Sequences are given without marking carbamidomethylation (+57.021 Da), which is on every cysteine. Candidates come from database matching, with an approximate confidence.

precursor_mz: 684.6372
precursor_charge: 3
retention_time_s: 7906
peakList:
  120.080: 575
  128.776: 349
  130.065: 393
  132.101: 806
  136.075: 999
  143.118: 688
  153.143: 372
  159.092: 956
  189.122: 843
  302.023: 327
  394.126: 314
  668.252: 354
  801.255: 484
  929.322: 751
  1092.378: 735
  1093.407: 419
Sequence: CQHEMDQYWGIGSLASGI - very likely, 90%
Molecular formula: C88H130N24O29S2
Calculated mass: 2050.8877 Da
Error: +1.0 ppm
Matched intensity: 63%
From protein: Complement component C8 beta chain (C8B, P07358)
Protein positions: 162-179
Precursor neutral mass: 2050.890 Da
Order not shown by the fragments: C1-D6, W9-G10, I11-S16
Annotated peaks:
y1	132.101
y2	189.122
b6	801.255
b7	929.322
b8	1092.378
b10²⁺	668.252
Imm-Y	136.075
Imm-W	159.092

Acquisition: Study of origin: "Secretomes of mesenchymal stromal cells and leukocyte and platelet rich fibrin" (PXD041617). The sample was sourced from Homo sapiens. The sample: material: L-PRF conditioned medium; extract: conditioned medium, 3 kDa ultrafiltration. The proteins had been digested by trypsin. Precursors were fragmented using HCD; instrument: LTQ Orbitrap Elite.